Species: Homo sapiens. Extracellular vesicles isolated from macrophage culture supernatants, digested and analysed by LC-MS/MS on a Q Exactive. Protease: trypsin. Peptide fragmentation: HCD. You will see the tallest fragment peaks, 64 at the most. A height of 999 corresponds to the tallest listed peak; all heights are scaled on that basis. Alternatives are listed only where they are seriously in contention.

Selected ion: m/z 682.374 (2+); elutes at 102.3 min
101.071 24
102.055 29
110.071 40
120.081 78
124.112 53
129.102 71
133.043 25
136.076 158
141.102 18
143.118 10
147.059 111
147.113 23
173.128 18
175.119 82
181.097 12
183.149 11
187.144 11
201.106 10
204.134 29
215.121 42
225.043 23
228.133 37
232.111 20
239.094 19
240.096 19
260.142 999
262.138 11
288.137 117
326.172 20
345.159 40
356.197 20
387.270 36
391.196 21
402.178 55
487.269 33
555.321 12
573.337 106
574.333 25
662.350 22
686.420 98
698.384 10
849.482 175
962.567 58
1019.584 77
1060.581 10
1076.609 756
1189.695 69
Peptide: (+43.01)-MIGGLYLGELVR
Conf.: near certain
Next best: none in contention
Formula: C61H102N16O17S
Monoisotopic mass: 1362.7330 Da
Explained intensity: 81%
Bonds covered: 9 of 11
Source protein: Hexokinase-3 (HK3, P52790)
Organism: Homo sapiens
Observed mass: 1362.733 Da
Order not fixed by the main ion series: G8-E9, L10-V11
Peak identities:
102.055 E immonium
136.076 Y immonium
147.059 a1+
175.119 y1+
228.133 int(IGG)
260.142 a2+
288.137 b2+
345.159 b3+
387.270 y3+
391.196 int(GGLY)
402.178 b4+
555.321 y5-H2O+
573.337 y5+
686.420 y6+
849.482 y7+
962.567 y8+
1019.584 y9+
1076.609 y10+
1189.695 y11+